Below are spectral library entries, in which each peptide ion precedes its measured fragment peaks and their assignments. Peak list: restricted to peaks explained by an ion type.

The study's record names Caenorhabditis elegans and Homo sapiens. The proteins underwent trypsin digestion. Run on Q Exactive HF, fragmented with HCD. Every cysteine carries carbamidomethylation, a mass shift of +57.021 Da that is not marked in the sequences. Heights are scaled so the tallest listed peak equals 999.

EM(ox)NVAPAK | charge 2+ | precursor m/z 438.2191
70.066	291	imm P
72.082	856	imm V
84.045	326	imm E-H2O
84.081	465	imm K-NH3
102.055	323	a_1+
129.103	716	y_1-H2O+
130.087	442	y_1-NH3+
147.113	871	y_1+
213.088	144	b_2-CH4SO+
218.150	266	y_2+
259.075	409	b_2-H2O+
315.203	999	y_3+
373.119	364	b_3-H2O+
386.241	655	y_4+
599.353	167	y_6+
P(correct): 0.99

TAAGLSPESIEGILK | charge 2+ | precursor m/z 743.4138
129.103	159	y_1-H2O+
143.118	96	internal GL-CO
145.097	641	a_2+
147.113	182	y_1+
171.113	100	internal GL
173.092	955	b_2+
185.092	102	internal SP
199.108	139	internal PE-CO
200.103	135	internal AAG
201.123	159	internal LS
227.103	167	internal PE
242.150	225	internal AGL
244.129	260	b_3+
258.145	108	internal GLS
260.197	196	y_2+
283.141	203	b_4-H2O+
296.124	96	internal SPE-H2O
301.151	419	b_4+
314.135	159	internal SPE
329.182	137	internal AGLS
386.241	219	a_5+
396.226	149	b_5-H2O+
414.237	124	b_5+
430.302	358	y_4+
493.283	291	y_9++
559.345	247	y_5+
613.280	120	internal PESIEG
759.464	212	y_7+
985.559	999	y_9+
1072.590	669	y_10+
1185.678	100	y_11+
1242.694	170	y_12+
P(correct): 0.99

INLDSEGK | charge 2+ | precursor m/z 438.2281
84.045	72	imm E-H2O
84.081	295	imm K-NH3
86.097	999	imm L/I
87.056	65	imm N
102.055	89	imm E
129.103	341	y_1-H2O+
130.087	169	y_1-NH3+
147.113	275	y_1+
186.124	53	y_2-H2O+
187.107	58	y_2-NH3+
204.135	125	y_2+
211.108	70	b_2-NH3+
228.134	119	b_2+
420.209	66	y_4+
762.364	66	y_7+
P(correct): 0.98

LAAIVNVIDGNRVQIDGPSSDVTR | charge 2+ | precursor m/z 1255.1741
175.119	111	y_1+
185.128	26	b_2+
256.165	80	b_3+
341.255	28	a_4+
369.248	31	b_4+
375.235	239	y_3+
577.298	17	y_5+
582.361	21	b_6+
681.430	27	b_7+
791.901	19	y_15-H2O++
800.387	24	y_8-H2O+
800.906	991	y_15++
818.401	999	y_8+
909.539	24	b_9+
933.414	27	y_9+
1046.508	19	y_10+
1174.557	19	y_11+
1236.699	18	b_12+
1246.169	114	prec-H2O++
1273.631	19	y_12+
1583.770	17	y_15-NH3+
1600.808	46	y_15+
1674.934	20	b_16-NH3+
1691.944	733	b_16+
1698.786	21	y_16-NH3+
1811.875	35	y_17-NH3+
2024.980	32	y_19-NH3+
2124.038	18	y_20-NH3+
2135.115	117	b_21+
2335.203	19	b_23+
P(correct): 0.99